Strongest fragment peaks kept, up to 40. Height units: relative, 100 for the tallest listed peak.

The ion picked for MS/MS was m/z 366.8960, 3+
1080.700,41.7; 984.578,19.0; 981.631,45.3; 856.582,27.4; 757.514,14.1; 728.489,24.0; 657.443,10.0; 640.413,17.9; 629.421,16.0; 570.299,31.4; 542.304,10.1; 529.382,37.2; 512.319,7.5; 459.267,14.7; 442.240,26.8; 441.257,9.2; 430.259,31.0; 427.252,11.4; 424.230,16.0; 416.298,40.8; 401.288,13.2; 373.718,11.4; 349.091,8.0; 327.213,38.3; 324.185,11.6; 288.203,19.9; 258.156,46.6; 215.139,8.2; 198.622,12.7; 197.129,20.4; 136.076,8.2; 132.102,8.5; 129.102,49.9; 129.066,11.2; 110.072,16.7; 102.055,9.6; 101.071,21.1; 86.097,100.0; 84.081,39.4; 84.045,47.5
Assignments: immonium L/I (86.097), y1-H2O (129.102), immonium Q-NH3 (84.045), b2 (258.156), y3 (416.298), immonium K-NH3 (84.081), a3 (327.213), y4 (529.382), b5 (570.299), b4 (442.240), immonium Q (101.071), y5-NH3 (640.413), b4-H2O (424.230), a5 (542.304), y5 (657.443)
Interpretation: RTPSQIIRK [almost certain, 99%]
Elemental formula: C47H87N17O13; Intensity explained: 56%; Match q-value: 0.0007; Protein match: OTU domain-containing protein 4 (OTUD4, Q01804); Protein positions: 413-421; Taxon: Homo sapiens; Measured neutral mass: 1097.666 Da; Residues whose order the peaks leave open: R1-T2, P3-S4, I7-K9

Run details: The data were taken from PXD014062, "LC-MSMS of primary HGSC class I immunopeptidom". Sample source (organism): Homo sapiens. The experiment did not involve protease digestion of the sample. Instrument used: Q Exactive HF.